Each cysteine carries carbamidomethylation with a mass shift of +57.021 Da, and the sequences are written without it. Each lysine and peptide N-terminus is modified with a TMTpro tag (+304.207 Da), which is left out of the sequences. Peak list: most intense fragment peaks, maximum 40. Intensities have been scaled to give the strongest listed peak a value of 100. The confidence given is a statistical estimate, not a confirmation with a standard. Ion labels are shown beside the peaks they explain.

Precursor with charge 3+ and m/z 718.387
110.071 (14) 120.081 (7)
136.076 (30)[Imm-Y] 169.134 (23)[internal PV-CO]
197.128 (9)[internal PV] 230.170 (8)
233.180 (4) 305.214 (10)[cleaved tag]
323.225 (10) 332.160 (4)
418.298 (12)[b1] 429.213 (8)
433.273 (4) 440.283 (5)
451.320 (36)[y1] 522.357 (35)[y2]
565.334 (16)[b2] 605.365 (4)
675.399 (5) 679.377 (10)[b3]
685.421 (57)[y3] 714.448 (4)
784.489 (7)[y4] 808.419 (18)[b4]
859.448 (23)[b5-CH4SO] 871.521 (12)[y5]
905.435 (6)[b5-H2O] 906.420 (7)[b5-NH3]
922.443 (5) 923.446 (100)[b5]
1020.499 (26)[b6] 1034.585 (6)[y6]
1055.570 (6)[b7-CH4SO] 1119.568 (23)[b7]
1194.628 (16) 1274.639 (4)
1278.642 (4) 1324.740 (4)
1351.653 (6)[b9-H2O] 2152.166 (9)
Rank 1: LM[+15.9949]NEDPVYSVYAK 0.99
Elemental formula: C85[13C]14H155N17[15N]4O29S
Monoisotopic mass: 2152.1371 Da
Share of listed intensity explained: 80%
Bonds covered: 12 of 12
Protein: RCG55706 (Stam, A0A0G2K9W6)
Location: 376-388
Measured neutral mass: 2152.139 Da

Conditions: The sample analysed here came from Rattus norvegicus. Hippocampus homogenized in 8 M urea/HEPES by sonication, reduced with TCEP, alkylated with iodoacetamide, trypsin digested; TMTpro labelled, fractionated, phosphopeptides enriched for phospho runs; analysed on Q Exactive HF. Recorded for this sample: material: hippocampus; time: aged (70 weeks old at start); tmt mix: ethanol gavage and water gavage rats; fraction: 2. The peptides result from digestion with trypsin. The instrument was Q Exactive HF.